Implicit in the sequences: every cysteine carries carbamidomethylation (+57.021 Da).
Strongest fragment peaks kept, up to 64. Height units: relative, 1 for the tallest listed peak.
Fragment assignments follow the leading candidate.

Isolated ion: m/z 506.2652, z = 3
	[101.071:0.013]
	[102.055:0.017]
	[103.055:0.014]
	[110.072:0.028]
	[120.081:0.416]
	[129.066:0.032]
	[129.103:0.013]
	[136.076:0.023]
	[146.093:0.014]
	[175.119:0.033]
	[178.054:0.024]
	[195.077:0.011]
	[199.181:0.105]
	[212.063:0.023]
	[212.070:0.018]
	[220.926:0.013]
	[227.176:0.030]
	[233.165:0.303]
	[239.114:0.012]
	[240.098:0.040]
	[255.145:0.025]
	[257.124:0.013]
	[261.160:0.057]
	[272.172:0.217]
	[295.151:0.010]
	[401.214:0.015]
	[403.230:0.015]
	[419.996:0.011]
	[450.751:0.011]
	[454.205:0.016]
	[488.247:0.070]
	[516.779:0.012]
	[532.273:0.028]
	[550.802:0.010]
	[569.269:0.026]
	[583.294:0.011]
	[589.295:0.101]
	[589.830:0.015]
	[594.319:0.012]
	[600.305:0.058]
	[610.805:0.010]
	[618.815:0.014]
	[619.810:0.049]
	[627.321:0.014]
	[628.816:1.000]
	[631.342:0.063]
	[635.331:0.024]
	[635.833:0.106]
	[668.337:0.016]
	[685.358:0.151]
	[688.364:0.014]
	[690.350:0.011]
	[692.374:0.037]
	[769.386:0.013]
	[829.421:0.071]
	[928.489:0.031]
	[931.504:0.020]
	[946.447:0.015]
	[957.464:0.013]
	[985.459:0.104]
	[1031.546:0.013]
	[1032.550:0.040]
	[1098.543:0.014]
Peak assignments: imm E 102.06, imm F 120.08, y1 175.12, a2 233.17, y2-17 255.15, b2 261.16, y2 272.17, y5(2+) 295.15, y3 401.21, y4 488.25, y5 589.30, y10(2+) 600.31, y11-18(2+) 619.81, y11(2+) 628.82, y12(2+) 685.36, y6 688.36, b7 829.42, b8 928.49, y8 946.45
Call: FLGPREEVTSEPR
Match confidence: 0.99
Formula: C66H105N19O22 | Error: +3.7 ppm | Share of listed intensity explained: 71% | Cleavages seen: 10 of 12 | Residues the ladder does not order: P4-R5

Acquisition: The origin of the sample is Homo sapiens. The sample: strain: U2OS; material: cells; method: Q Exactive HF; fraction: F2. Protein cleavage by trypsin. The method of fragmentation was HCD.